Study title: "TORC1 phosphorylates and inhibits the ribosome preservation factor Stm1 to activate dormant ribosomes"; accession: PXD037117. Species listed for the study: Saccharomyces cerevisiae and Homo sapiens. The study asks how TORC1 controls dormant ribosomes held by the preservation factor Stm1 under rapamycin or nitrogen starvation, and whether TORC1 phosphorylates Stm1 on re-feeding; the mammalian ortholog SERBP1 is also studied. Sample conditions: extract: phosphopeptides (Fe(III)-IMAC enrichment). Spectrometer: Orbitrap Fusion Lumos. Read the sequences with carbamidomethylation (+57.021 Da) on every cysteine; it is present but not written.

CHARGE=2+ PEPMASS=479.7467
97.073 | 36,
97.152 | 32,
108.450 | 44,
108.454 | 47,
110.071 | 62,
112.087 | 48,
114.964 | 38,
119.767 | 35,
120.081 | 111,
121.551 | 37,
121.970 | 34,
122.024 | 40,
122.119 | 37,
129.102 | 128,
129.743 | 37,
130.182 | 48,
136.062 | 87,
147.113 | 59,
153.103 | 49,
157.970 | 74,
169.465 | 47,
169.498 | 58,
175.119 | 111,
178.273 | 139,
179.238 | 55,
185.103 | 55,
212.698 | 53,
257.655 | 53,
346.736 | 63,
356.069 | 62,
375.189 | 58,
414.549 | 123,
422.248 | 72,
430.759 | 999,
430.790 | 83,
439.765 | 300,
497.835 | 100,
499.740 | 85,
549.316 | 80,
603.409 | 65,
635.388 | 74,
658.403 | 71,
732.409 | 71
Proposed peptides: unassigned
Neutral mass: 957.479 Da